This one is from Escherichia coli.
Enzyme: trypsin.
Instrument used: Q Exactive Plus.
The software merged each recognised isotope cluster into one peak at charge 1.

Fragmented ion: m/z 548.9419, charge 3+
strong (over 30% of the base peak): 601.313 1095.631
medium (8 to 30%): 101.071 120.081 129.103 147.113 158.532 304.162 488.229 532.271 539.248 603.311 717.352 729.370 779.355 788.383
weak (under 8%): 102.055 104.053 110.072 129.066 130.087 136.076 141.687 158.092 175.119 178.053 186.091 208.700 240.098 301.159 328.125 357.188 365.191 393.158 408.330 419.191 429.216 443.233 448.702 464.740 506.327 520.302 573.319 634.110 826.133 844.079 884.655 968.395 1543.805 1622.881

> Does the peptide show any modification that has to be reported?
No modification to report.

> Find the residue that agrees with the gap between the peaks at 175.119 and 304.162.
Taking the difference yields 129.043, in agreement with glutamate (E), residue mass 129.043.

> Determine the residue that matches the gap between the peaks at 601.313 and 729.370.
It works out to 128.057, which fits glutamine (Q) (residue mass 128.059).

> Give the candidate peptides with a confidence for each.
RAEMLQQANALDER, secure, 99%

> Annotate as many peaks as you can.
Imm-Q (101.071), Imm-E (102.055), Imm-M (104.053), y1-17 (158.092), y1 (175.119), b5^2 (301.159), y2 (304.162), b3 (357.188), b6^2 (365.191), y3 (419.191), b7^2 (429.216), b8^2 (464.740), b4 (488.229), y4 (532.271), a5 (573.319), b5 (601.313), y5 (603.311), y6 (717.352), b6 (729.370), y7 (788.383)

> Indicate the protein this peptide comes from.
Phosphotransferase RcsD (rcsD, P39838), residues 183 to 196.

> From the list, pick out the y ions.
y1, y2, y3, y4, y5, y6 and y7.